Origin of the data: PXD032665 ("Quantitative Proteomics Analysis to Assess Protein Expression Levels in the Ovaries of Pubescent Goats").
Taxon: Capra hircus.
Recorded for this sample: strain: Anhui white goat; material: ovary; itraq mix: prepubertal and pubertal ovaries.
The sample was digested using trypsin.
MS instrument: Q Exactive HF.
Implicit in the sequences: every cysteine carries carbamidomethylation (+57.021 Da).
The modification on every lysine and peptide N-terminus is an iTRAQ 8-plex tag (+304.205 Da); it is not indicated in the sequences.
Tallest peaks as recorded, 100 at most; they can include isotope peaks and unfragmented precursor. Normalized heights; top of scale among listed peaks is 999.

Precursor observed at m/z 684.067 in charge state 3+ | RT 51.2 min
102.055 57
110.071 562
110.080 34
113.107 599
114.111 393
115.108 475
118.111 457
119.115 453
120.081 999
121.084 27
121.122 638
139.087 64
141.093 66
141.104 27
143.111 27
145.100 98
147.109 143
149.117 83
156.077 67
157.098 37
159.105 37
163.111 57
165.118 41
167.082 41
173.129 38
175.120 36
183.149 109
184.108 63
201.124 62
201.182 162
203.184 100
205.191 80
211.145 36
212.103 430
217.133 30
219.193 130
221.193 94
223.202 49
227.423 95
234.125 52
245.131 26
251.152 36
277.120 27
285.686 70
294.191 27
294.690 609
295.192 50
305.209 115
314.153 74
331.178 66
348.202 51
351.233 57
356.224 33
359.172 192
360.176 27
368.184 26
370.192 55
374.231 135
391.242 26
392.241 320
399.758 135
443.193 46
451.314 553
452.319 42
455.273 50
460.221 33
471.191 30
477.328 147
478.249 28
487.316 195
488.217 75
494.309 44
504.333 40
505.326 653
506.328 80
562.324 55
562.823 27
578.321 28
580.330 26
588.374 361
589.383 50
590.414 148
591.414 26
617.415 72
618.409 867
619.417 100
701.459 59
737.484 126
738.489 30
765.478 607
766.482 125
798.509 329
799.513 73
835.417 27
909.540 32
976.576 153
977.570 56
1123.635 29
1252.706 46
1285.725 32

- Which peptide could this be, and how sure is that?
  SLIFPNFEPLHK (0.99)

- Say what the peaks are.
  102.055 (Imm-E), 110.071 (Imm-H), 113.107 (reporter ion), 114.111 (reporter ion), 115.108 (reporter ion), 118.111 (reporter ion), 119.115 (reporter ion), 121.122 (reporter ion), 183.149 (internal-PL-28), 184.108 (internal-PN-28), 211.145 (internal-PL), 212.103 (internal-PN), 294.690 (y2^2), 295.192 (y2^2+i), 305.209 (tag ion), 348.202 (internal-PLH), 351.233 (y3^2), 359.172 (internal-FPN), 360.176 (internal-FPN+i), 391.242 (y4-17^2), 392.241 (b1), 399.758 (y4^2), 451.314 (y1), 452.319 (y1+i), 455.273 (y5-18^2), 477.328 (a2), 487.316 (b2-18), 505.326 (b2), 506.328 (b2+i), 588.374 (y2), 590.414 (a3), 591.414 (a3+i), 618.409 (b3), 619.417 (b3+i), 701.459 (y3), 737.484 (a4), 738.489 (a4+i), 765.478 (b4), 766.482 (b4+i), 798.509 (y4), 799.513 (y4+i), 909.540 (y5-18), 976.576 (b6), 1123.635 (b7), 1285.725 (y8)